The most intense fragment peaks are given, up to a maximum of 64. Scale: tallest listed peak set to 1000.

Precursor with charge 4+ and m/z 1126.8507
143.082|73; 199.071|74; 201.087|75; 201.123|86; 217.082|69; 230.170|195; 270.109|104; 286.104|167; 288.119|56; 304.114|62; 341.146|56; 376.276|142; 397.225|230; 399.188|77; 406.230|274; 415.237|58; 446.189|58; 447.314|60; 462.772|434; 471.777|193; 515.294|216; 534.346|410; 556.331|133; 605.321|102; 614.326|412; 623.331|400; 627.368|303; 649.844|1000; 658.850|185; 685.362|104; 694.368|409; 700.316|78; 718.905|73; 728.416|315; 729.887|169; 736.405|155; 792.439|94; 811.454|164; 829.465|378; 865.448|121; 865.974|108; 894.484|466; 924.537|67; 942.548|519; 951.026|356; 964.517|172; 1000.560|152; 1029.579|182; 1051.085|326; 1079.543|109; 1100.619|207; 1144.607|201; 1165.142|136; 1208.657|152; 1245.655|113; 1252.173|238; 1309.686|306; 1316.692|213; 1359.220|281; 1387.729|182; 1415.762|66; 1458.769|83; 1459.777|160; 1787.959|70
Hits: {"(tmt)-TGPAATTLSDTAAAESLVDSSEVTVIGFFK(tmt)DVESDSAK(tmt)": 0.99}
Elemental formula: C188[13C]12H322N43[15N]3O70
Calculated monoisotopic mass: 4503.3365 Da
Error: +8.3 ppm
Source protein: Protein disulfide-isomerase (P4hb, P09103)
Residues: 135-172
Species: Mus musculus
Fragment matches:
- int(AA), 143.082
- int(DT-H2O), 199.071
- int(AE), 201.087
- int(LS), 201.123
- int(DT), 217.082
- cleaved tag, 230.170
- int(DTA-H2O), 270.109
- int(SDT-H2O), 286.104
- int(DTA), 288.119
- int(SDT), 304.114
- y1, 376.276
- y2, 447.314
- y3, 534.346
- b4, 556.331
- b5, 627.368
- y9 2+, 718.905
- b6, 728.416
- y5, 736.405
- y10 2+, 792.439
- b7-H2O, 811.454
- b7, 829.465
- y6, 865.448
- y11 2+, 865.974
- y12 2+, 894.484
- b8-H2O, 924.537
- b8, 942.548
- y13 2+, 951.026
- y7, 964.517
- y14 2+, 1000.560
- b9, 1029.579
- y15 2+, 1051.085
- y8, 1079.543
- y16 2+, 1100.619
- b10, 1144.607
- y17 2+, 1165.142
- y18 2+, 1208.657
- b11, 1245.655
- y19 2+, 1252.173
- y20 2+, 1309.686
- b12, 1316.692
- y21 2+, 1359.220
- b13, 1387.729
- y22 2+, 1415.762
- b14, 1458.769
- y12, 1787.959

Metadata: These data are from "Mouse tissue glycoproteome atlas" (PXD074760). The material is from Mus musculus. Recorded for this sample: strain: C57BL/6N; material: small intestine; extract: glycopeptide enriched (ZIC-HILIC); sex: 5 male and 5 female mice plus pooled reference in one TMT set. The protein sample was treated with trypsin for digestion. Acquisition details: instrument Orbitrap Exploris 240, fragmentation HCD.